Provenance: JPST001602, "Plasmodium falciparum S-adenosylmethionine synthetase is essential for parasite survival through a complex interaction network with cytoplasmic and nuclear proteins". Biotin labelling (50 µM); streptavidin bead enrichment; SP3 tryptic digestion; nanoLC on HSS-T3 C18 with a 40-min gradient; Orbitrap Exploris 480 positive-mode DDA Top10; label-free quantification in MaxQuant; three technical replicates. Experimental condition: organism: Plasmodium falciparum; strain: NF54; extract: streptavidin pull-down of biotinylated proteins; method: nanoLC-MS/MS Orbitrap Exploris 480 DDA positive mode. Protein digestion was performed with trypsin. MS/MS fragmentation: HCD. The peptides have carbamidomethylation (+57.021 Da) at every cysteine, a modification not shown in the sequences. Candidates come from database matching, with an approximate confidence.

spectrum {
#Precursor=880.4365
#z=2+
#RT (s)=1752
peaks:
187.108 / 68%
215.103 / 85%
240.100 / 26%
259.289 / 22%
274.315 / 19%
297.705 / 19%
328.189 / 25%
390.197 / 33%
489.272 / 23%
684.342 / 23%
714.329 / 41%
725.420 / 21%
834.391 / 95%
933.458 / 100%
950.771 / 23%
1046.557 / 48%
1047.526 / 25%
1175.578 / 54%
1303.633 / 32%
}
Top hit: DVIEQEIVSEEVNEK
Conf.: 99%
Other contenders: n/a
PTMs: none | Precursor mass error: +3.5 ppm | Explained intensity: 77% | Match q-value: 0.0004 | Order taken from the database: D1-V2, S9-E11, N13-K15
Peak identities:
933.458 y8
834.391 y7
215.103 b2
187.108 a2
1175.578 y10
1046.557 y9
714.329 b6
390.197 y3
1303.633 y11
328.189 b3
489.272 y4